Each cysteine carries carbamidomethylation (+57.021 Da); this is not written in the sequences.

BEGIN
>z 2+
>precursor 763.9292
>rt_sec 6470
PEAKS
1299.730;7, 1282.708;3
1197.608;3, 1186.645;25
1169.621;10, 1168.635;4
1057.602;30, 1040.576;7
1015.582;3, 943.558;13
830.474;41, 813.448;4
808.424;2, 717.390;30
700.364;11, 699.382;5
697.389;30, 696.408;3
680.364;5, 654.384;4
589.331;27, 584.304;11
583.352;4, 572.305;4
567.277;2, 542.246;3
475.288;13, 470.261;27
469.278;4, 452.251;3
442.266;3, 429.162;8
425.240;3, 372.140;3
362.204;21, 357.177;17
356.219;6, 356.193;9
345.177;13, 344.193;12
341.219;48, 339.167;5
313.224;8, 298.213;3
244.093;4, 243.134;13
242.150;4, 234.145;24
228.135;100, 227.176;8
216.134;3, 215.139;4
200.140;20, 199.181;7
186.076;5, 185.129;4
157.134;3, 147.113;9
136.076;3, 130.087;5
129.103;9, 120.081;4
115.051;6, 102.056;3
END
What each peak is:
  147.11 y1+ +K
  234.15 y2+ +S
  362.20 y3+ +Q
  475.29 y4+ +I
  589.33 y5+ +N
  717.39 y6+ +Q
  830.47 y7+ +L
  943.56 y8+ +L
  1057.60 y9+ +N
  1186.65 y10+ +E
  1299.73 y11+ +L
  115.05 b1+ +[Carbamyl]-A
  228.14 b2+ +L
  341.22 b3+ +L
  470.26 b4+ +E
  584.30 b5+ +N
  697.39 b6+ +L
  129.10 y1-H2O+
  130.09 y1-NH3+
  216.13 y2-H2O+
  344.19 y3-H2O+
  345.18 y3-NH3+
  572.31 y5-NH3+
  699.38 y6-H2O+
  700.36 y6-NH3+
  813.45 y7-NH3+
  1040.58 y9-NH3+
  1168.64 y10-H2O+
  1169.62 y10-NH3+
  1282.71 y11-NH3+
  452.25 b4-H2O+
  567.28 b5-NH3+
  680.36 b6-NH3+
  200.14 a2+
  313.22 a3+
  442.27 a4+
  199.18 int(LL-CO)
  215.14 int(LE-CO)
  227.18 int(LL)
  242.15 int(LQ)
  243.13 int(LE)
  244.09 int(EN)
  339.17 int(LEN-H2O)
  356.19 int(LQN)
  356.22 int(LLE)
  357.18 int(LEN)
  469.28 int(NLLQ)
  102.06 imm E
Interpretation: [Carbamyl]-ALLENLLQNIQSK (prob. 99%)
Formula: C66H115N19O22
Calculated monoisotopic mass: 1525.8464 Da
Protein: Inositol polyphosphate 4-phosphatase type II (INPP4B, O15327)
Stretches of unproven order: none

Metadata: The sample under study is from Homo sapiens. The sample: material: bladder tissue; method: LC-MS/MS, Q Exactive HF. Digest: trypsin. Fragmented by HCD.